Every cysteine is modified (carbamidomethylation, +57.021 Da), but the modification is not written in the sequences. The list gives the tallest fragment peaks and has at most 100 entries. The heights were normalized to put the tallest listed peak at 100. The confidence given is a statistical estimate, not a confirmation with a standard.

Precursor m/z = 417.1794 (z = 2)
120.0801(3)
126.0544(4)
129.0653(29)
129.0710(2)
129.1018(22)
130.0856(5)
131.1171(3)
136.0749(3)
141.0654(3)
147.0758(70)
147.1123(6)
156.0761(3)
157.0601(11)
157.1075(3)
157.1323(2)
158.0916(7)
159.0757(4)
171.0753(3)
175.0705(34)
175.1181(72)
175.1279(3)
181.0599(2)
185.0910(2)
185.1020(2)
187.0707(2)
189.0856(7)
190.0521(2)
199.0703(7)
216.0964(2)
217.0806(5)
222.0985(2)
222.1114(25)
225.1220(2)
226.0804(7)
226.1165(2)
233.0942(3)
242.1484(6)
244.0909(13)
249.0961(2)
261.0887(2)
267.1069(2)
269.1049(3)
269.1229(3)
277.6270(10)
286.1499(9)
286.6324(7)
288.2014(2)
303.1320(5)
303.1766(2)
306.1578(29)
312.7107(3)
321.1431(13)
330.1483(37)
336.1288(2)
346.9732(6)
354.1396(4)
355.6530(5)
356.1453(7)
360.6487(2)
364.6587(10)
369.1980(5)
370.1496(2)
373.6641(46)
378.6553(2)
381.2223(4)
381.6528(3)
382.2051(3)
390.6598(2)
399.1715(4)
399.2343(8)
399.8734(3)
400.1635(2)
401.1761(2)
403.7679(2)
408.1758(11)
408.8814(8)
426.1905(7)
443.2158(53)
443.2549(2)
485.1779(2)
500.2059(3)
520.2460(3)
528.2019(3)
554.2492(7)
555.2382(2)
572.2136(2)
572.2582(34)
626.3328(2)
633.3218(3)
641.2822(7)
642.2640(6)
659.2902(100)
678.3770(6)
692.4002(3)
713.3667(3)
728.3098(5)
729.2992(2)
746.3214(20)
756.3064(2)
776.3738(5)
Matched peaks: {"y1+": 175.1181, "y2+": 306.1578, "y3+": 443.2158, "y4+": 572.2582, "y4++": 286.6324, "y5+": 659.2902, "y5++": 330.1483, "y6+": 746.3214, "y6++": 373.6641, "b2+": 175.0705, "b5+": 528.2019, "y1-H2O+": 157.1075, "y1-NH3+": 158.0916, "y3-NH3+": 426.1905, "y4-H2O+": 554.2492, "y4-H2O++": 277.6270, "y5-H2O+": 641.2822, "y5-NH3+": 642.2640, "y5-H2O++": 321.1431, "y6-H2O+": 728.3098, "y6-NH3+": 729.2992, "y6-H2O++": 364.6587, "b2-H2O+": 157.0601, "b3-H2O+": 244.0909, "a2+": 147.0758, "a5+": 500.2059, "precursor-H2O++": 408.1758, "SE-CO internal": 189.0856, "SE-H2O internal": 199.0703, "SE internal": 217.0806, "EH-H2O internal": 249.0961, "EH internal": 267.1069, "HM internal": 269.1049, "SEH-H2O internal": 336.1288, "SEH internal": 354.1396, "SEHM internal": 485.1779}
Proposed peptide: SSSEHMR, 99%
Elemental formula: C31H52N12O13S; Calculated mass: 832.3498 Da; Precursor mass error: -6.6 ppm; Bond coverage: 6 of 6; Species: Mus musculus; Neutral mass: 832.344 Da; Peptide ends: one end was not made by the enzyme; Order not fixed by the main ion series: none

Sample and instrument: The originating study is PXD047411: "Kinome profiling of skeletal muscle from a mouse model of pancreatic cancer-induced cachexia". Taxonomy: Mus musculus. Conditions of this sample: strain: C57BL/6J; material: quadriceps muscle; extract: multiplexed kinase inhibitor bead enrichment. The sample was digested using trypsin. The instrument in this experiment was Q Exactive HF; ions were fragmented by HCD.